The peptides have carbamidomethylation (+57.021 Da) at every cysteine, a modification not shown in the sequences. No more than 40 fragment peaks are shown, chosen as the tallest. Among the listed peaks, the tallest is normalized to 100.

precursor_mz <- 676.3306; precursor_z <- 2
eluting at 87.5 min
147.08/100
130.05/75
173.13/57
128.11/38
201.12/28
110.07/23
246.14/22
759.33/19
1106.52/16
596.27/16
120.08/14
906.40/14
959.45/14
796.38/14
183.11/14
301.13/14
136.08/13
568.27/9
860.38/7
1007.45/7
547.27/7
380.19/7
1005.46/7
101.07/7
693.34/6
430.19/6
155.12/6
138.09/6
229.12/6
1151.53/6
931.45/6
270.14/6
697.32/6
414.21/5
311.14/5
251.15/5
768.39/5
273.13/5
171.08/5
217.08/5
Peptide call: VTSEELHYFVQ
Confidence: 0.99
Modified residues: none | Formula: C62H90N14O20 | Calculated monoisotopic mass: 1350.6456 Da | Share of listed intensity explained: 77% | Cleavages seen: 6 of 10 | Organism: Homo sapiens | Peptide ends: one end was not made by the enzyme | Order taken from the database: V1-T2, S3-L6
Assignments: 101.07 Imm-Q, 110.07 Imm-H, 120.08 Imm-F, 130.05 y1-17, 136.08 Imm-Y, 147.08 y1, 173.13 a2, 183.11 b2-18, 201.12 b2, 217.08 internal-SE, 229.12 y2-17, 246.14 y2, 251.15 internal-LH, 270.14 b3-18, 273.13 internal-HY-28, 301.13 internal-HY, 311.14 internal-YF, 380.19 internal-ELH, 414.21 internal-LHY, 547.27 internal-HYFV, 693.34 y5, 768.39 a7, 796.38 b7, 931.45 a8, 959.45 b8, 1106.52 b9, 1151.53 y9

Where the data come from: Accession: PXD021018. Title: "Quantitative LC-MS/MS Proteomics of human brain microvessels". The sample was taken from Homo sapiens. Experimental condition: material: brain microvessels; extract: tryptic peptides (FASP). Proteolytic enzyme: trypsin. Tandem mass spectra were obtained on Q Exactive HF by means of HCD fragmentation.